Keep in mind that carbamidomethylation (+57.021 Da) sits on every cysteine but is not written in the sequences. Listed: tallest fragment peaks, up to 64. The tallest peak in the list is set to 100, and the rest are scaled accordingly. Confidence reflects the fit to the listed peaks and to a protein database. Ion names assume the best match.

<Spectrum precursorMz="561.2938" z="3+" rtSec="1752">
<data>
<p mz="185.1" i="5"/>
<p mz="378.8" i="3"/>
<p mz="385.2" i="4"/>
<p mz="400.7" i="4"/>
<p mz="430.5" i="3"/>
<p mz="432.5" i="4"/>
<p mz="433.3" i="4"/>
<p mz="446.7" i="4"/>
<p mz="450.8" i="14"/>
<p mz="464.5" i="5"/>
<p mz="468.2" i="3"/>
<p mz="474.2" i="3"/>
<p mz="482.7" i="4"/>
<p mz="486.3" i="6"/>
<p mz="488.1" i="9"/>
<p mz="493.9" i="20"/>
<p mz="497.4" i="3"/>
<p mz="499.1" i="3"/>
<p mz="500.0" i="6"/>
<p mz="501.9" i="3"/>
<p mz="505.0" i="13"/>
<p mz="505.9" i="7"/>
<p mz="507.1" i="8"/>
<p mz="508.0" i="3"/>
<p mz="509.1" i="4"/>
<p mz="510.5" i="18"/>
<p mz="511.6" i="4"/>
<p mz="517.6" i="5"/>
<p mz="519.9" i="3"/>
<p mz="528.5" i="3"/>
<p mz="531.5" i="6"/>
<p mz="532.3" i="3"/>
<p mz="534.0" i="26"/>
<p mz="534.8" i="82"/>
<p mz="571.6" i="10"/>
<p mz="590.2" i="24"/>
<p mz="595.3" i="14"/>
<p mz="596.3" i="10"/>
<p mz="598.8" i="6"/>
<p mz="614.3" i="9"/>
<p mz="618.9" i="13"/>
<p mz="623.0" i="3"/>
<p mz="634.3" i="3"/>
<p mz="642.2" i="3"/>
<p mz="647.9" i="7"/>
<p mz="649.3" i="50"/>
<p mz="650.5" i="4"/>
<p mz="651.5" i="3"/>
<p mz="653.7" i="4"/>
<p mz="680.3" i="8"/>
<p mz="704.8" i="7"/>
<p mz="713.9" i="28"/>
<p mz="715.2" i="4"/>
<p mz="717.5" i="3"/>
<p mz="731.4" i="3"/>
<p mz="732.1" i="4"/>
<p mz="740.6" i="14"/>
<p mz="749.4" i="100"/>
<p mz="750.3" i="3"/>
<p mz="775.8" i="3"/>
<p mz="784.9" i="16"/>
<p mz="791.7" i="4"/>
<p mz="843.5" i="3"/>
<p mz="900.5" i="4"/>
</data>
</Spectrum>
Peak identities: y4+ at 531.5; y8+ at 900.5; y8++ at 450.8; y10++ at 534.8; y12++ at 649.3; y13++ at 713.9; y14++ at 749.4; y15++ at 784.9; b2+ at 185.1; b4+ at 385.2; b6+ at 614.3; y11-H2O++ at 590.2; y14-H2O++ at 740.6
Best hit: LAAETQPAPNASPMKR, probability 0.99
Molecular formula: C71H120N22O23S | Explained intensity: 54% | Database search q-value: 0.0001

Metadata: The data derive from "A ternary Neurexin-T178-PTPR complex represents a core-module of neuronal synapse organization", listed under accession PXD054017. Species listed for the study: Mus musculus and Rattus norvegicus. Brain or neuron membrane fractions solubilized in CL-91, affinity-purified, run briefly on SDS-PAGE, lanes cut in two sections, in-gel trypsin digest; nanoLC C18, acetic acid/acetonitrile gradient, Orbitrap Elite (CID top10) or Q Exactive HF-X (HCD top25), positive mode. Conditions of this sample: material: brain membrane fraction; genotype: NRX3 knockout; treatment: affinity purification with anti-NRX3; method: Orbitrap Elite, CID top10. The protease here was trypsin. Fragment ions were generated by CID. Fragment m/z values are accurate only to about 0.5.